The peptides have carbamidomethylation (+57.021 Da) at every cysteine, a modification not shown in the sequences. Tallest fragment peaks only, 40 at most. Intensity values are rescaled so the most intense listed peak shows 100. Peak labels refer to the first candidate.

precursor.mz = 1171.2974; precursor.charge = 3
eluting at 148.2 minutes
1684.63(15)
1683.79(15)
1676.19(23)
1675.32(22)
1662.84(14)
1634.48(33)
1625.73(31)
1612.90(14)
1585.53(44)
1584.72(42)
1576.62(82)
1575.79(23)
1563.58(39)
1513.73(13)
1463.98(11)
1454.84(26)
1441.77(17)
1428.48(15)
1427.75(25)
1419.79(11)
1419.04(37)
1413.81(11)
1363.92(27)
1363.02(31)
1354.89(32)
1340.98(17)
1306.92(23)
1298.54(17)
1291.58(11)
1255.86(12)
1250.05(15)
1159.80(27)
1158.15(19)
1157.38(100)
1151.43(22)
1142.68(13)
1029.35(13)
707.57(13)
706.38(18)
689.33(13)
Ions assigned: b5-NH3+ (689.33); b5+ (706.38); b9-NH3+ (1142.68); b9+ (1159.80); b23++ (1250.05); b25++ (1363.02); y14+ (1413.81); b26++ (1427.75); b13+ (1513.73); b30-NH3++ or b30-H2O++ (1575.79); b30++ (1584.72); b32++ (1683.79)
Peptide matches: {"[Carbamyl]-IRETYPELNIIAGNVATAEATRALIEAGADVVK": "35%"}
Measured neutral mass: 3510.870 Da

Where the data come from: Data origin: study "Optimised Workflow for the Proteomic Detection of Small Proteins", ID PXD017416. The biological source of the sample is Bacillus subtilis subsp. subtilis str. 168. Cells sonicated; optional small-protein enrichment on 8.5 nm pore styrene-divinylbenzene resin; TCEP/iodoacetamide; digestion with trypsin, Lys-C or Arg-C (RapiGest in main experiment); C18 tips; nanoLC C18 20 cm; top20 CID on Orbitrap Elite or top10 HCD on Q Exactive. Sample conditions: strain: 168 trp+; material: cells; extract: Lys-C digest; method: LTQ Orbitrap Elite, CID. Proteolysis: trypsin. MS2 fragmentation method: CID. Expect fragment mass errors of up to 0.5 m/z.